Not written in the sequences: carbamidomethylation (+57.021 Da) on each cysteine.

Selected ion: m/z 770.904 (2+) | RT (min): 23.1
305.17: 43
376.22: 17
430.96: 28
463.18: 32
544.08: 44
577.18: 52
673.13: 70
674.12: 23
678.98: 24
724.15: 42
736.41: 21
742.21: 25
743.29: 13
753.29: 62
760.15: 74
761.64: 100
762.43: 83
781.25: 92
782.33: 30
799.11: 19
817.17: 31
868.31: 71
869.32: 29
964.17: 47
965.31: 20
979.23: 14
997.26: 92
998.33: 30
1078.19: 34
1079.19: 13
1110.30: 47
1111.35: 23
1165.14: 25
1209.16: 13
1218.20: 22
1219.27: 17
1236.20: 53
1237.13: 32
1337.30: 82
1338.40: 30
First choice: ALFVLESGFNSATGK
Chance of being right: 99%
Intensity explained: 90%; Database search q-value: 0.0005
Peaks accounted for: y3 at 305.17, y4 at 376.22, b4 at 430.96, y5 at 463.18, b5 at 544.08, y6 at 577.18, b6 at 673.13, b6 isotope at 674.12, y13^2 at 678.98, y7 at 724.15, b7-H2O at 742.21, b7-H2O isotope at 743.29, b7 at 760.15, precursor-H2O^2 at 761.64, y8 at 781.25, y8 isotope at 782.33, b8-H2O at 799.11, b8 at 817.17, y9 at 868.31, y9 isotope at 869.32, b9 at 964.17, b9 isotope at 965.31, y10-H2O at 979.23, y10 at 997.26, y10 isotope at 998.33, b10 at 1078.19, b10 isotope at 1079.19, y11 at 1110.30, y11 isotope at 1111.35, b11 at 1165.14, y12 at 1209.16, b12-H2O at 1218.20, b12-H2O isotope at 1219.27, b12 at 1236.20, b12 isotope at 1237.13, b13 at 1337.30, b13 isotope at 1338.40

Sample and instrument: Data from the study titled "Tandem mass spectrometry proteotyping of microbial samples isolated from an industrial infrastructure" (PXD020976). The proteins underwent trypsin digestion. Spectrometer: LTQ Orbitrap. MS2 resolution: low (0.5 m/z tolerance).